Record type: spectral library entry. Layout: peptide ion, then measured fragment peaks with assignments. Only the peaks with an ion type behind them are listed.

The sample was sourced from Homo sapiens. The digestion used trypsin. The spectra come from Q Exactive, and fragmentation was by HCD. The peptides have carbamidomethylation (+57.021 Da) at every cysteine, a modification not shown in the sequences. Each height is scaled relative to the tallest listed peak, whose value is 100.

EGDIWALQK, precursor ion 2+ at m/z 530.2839
84.045	10	Imm-E-H2O
84.082	15	Imm-K-NH3
86.097	100	Imm-L/I
88.040	9	Imm-D
101.073	9	Imm-Q
102.056	11	a1
129.104	25	y1-H2O
130.088	11	y1-NH3
147.115	23	y1
157.135	2	internal-AL-CO
159.094	17	Imm-W
169.063	7	b2-H2O
185.131	3	internal-AL
201.126	33	internal-DI-CO
229.121	7	internal-DI
242.154	5	internal-LQ
257.164	8	y2-H2O
258.145	13	y2-NH3
275.176	10	y2
284.091	13	b3-H2O
302.104	9	b3
313.191	3	internal-ALQ
314.682	3	y5-NH3²⁺
371.219	5	y6-NH3²⁺
388.262	12	y3
397.180	5	b4-H2O
442.267	2	y4-NH3
459.297	29	y4
486.242	2	internal-DIWA
521.275	3	precursor-H2O²⁺
583.255	10	b5-H2O
628.357	4	y5-NH3
645.377	38	y5
654.296	4	b6-H2O
758.468	3	y6
873.487	3	y7
Conf.: 99%

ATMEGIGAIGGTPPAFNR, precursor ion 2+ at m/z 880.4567
155.084	7	b2-H2O
175.120	16	y1
228.137	9	internal-GIG
286.124	9	b3-H2O
304.132	44	b3
313.155	8	internal-GGTP
318.114	12	internal-MEG
433.182	13	b4
585.273	12	b6-H2O
604.313	8	y5
642.301	10	b7-H2O
684.353	8	y6-NH3
701.380	63	y6
713.342	18	b8-H2O
731.353	34	b8
802.432	10	y7
826.409	9	b9-H2O
859.450	24	y8
898.465	10	y9-H2O
916.473	100	y9
1100.588	20	y11
1157.624	87	y12
1327.732	20	y14
Conf.: 99%